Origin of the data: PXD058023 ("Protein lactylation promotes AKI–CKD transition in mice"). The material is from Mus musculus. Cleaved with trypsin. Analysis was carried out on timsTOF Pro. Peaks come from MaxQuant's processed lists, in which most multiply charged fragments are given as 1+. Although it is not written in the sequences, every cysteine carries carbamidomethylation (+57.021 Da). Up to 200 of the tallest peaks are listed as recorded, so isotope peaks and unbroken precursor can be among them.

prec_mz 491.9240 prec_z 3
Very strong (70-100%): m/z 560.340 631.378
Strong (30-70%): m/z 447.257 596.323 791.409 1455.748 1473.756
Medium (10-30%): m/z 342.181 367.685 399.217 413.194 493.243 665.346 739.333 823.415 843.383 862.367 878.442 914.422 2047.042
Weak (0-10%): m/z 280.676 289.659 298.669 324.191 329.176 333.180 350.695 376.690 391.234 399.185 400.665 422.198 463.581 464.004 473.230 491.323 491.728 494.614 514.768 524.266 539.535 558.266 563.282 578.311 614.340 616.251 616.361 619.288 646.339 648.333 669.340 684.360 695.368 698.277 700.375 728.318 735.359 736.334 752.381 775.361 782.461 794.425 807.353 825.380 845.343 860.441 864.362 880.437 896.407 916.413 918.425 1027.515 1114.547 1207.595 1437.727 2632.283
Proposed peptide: HIMK[+86.0368]SCALSNVK (probable)
Modifications: hydroxyisobutyrylation on K4 | Formula: C62H108N18O19S2 | Measured neutral mass: 1472.750 Da
Identified fragments: 280.676 y5^2+, 289.659 b4-H2O^2+, 333.180 b5-H2O^2+, 342.181 b5^2+, 413.194 b6-H2O^2+, 422.198 b6^2+, 447.257 y4, 560.340 y5, 578.311 b4-H2O, 596.323 b4, 631.378 y6, 665.346 b5-H2O, 791.409 y7, 825.380 b6-H2O, 843.383 b6, 878.442 y8, 896.407 b7-H2O, 914.422 b7, 1027.515 b8, 1114.547 b9, 1473.756 prec